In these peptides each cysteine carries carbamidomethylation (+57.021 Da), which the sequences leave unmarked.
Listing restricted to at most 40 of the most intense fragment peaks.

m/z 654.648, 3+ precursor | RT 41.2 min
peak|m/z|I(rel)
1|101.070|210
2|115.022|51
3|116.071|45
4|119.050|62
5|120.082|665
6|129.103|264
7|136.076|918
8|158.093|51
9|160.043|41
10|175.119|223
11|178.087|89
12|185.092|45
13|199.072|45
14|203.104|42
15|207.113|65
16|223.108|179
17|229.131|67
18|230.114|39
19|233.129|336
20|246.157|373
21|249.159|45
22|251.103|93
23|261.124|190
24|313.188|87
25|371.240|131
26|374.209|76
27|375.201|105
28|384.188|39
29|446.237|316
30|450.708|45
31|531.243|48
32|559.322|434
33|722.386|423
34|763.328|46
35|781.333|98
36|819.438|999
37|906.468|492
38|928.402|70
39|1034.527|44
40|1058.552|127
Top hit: YSGKEESFQSPYLAEAR
Probability correct: 99%
Modified residues: none
Formula: C87H128N22O30
Explained intensity: 84%
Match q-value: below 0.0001
Residues whose order the peaks leave open: Y1-S2, G3-S7
Interpreted peaks:
- y7, 819.438
- imm(Y), 136.076
- imm(F), 120.082
- y8, 906.468
- y5, 559.322
- y6, 722.386
- y2, 246.157
- int PY-CO, 233.129
- y4, 446.237
- y1, 175.119
- imm(Q), 101.070
- int PY, 261.124
- a2, 223.108
- y3, 375.201
- b7, 781.333
- b2, 251.103
- int PYL, 374.209
- b8, 928.402
- y2-NH3, 229.131
- y1-NH3, 158.093
- b7-H2O, 763.328
- int SP, 185.092
- y9, 1034.527

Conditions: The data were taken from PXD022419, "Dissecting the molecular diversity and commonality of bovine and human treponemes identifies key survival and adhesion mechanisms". Sample details: material: cell pellet. Protein cleavage by trypsin. For these measurements the instrument was Q Exactive.